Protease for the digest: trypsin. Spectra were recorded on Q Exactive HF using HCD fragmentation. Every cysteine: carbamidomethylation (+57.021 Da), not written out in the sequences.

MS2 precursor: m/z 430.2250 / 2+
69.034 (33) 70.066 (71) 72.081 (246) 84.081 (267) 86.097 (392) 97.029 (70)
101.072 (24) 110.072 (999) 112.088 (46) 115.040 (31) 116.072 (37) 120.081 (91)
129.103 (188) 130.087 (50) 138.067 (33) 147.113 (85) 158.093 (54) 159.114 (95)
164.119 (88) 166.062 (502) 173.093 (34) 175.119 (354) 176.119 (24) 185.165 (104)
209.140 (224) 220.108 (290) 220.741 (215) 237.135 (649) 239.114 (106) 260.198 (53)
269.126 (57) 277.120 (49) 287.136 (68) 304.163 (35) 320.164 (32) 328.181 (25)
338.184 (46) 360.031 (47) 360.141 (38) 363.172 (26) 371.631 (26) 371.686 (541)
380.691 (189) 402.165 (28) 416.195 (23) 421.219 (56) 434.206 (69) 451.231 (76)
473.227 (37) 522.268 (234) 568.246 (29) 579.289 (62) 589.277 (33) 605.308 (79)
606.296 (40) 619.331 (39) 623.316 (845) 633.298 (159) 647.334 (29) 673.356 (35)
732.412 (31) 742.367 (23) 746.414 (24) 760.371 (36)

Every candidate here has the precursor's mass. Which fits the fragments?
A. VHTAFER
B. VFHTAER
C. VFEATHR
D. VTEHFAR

A = VHTAFER.

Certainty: confident, 99%
Annotated peaks: y1 = 175.119, y2 = 304.163, y3 = 451.231, y4 = 522.268, y5 = 623.316, y6 = 760.371, y6++ = 380.691, b2 = 237.135, b3 = 338.184, y1-NH3 = 158.093, y2-NH3 = 287.136, y3-NH3 = 434.206, y5-H2O = 605.308, y6-H2O = 742.367, y6-H2O++ = 371.686, a2 = 209.140, precursor-H2O++ = 421.219, TA internal = 173.093, HT internal = 239.114, FE internal = 277.120, V immonium = 72.081, H immonium = 110.072, R-NH3 immonium = 112.088, F immonium = 120.081